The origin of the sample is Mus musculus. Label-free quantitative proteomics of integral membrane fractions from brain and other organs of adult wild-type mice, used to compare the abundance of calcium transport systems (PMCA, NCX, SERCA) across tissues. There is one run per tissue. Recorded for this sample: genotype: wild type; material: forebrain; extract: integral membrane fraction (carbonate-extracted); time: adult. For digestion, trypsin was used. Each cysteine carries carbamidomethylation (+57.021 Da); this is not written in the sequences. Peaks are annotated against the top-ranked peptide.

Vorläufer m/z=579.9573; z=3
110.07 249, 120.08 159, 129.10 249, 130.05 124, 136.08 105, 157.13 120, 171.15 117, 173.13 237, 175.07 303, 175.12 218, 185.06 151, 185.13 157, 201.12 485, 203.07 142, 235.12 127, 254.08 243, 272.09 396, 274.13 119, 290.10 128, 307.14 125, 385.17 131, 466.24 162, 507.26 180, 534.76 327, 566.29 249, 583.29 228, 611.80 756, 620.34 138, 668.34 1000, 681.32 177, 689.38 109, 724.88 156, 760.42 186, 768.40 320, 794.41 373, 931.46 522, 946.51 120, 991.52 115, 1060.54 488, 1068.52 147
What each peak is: 668.34: y(11)^2+; 611.80: y(10)^2+; 931.46: y(7); 201.12: SI internal; 272.09: b(3)-H2O; 794.41: y(6); 534.76: y(8)^2+; 768.40: y(13)^2+; 175.07: a(2); 566.29: y(4); 110.07: H immonium; 173.13: SI-CO internal; 583.29: y(9)^2+; 175.12: y(1); 681.32: y(5); 466.24: y(7)^2+; 724.88: y(12)^2+; 185.06: b(2)-H2O; 1068.52: y(8); 203.07: b(2); 385.17: b(4)-H2O; 290.10: b(3); 235.12: PH internal; 136.08: Y immonium
Leading candidate: DSSILGPHHLDEYVR
Match probability: 99%
Next best: none in contention
Elemental formula: C76H116N22O25 | Calculated mass: 1736.8482 Da | Error: +1.1 ppm | Intensity explained: 72% | Bond coverage: 11 of 14 | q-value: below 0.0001 | Protein: Voltage-dependent P/Q-type calcium channel subunit alpha-1A (Cacna1a, P97445) | Protein positions: 1771-1785 | Observed mass: 1736.850 Da